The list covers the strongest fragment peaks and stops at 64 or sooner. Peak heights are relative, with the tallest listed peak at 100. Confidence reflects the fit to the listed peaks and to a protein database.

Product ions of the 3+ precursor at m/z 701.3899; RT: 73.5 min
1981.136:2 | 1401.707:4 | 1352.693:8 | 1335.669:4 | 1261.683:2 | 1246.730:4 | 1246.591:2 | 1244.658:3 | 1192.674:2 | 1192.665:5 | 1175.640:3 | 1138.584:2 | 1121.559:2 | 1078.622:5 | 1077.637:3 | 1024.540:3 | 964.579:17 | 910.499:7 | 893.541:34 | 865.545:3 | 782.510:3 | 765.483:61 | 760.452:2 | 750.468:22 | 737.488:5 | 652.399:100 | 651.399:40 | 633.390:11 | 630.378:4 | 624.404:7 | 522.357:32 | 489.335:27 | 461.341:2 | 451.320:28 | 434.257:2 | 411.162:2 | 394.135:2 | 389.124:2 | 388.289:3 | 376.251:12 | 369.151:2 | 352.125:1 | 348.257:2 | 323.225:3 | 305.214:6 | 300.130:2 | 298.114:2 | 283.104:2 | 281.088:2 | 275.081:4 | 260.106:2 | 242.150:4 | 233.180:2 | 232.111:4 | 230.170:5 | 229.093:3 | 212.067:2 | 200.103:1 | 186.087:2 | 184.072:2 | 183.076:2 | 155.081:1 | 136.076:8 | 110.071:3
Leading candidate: (+304.21)-ALYIQANNC(+57.02)VEAK(+304.21)
Reliability: confident, 99%
Modified residues: a TMTpro tag on the N-terminus, carbamidomethylation on C9 and a TMTpro tag on K13 | Elemental formula: C80[13C]14H154N20[15N]4O27S | Precursor error: -0.4 ppm | Matched intensity: 87% | Bonds covered: 12 of 12 | Protein's organism: Rattus norvegicus | Observed mass: 2101.148 Da
Labelled peaks: imm. Y = 136.076; AN internal = 186.087; QA internal = 200.103; NN internal = 229.093; C(+57.02)V-28 internal = 232.111; IQ internal = 242.150; C(+57.02)V internal = 260.106; NC(+57.02) internal = 275.081; ANN internal = 300.130; cleaved tag = 305.214; a1 = 348.257; b1 = 376.251; NNC(+57.02) internal = 389.124; y1 = 451.320; a2 = 461.341; b2 = 489.335; y2 = 522.357; a3 = 624.404; y3-18 = 633.390; y3 = 651.399; b3 = 652.399; a4 = 737.488; y4 = 750.468; b4 = 765.483; a5 = 865.545; b5 = 893.541; y5 = 910.499; b6 = 964.579; y6 = 1024.540; b7 = 1078.622; y7-17 = 1121.559; y7 = 1138.584; b8-17 = 1175.640; b8 = 1192.665; b9-17 = 1335.669; b9 = 1352.693

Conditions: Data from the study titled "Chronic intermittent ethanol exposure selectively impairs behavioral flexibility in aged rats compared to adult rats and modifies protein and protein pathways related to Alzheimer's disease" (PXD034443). The material is from Rattus norvegicus. Recorded for this sample: material: hippocampus; time: young adult (8 weeks old at start); tmt mix: ethanol gavage and water gavage rats; fraction: 8. Enzyme: trypsin. Mass spectrometer used: Q Exactive HF.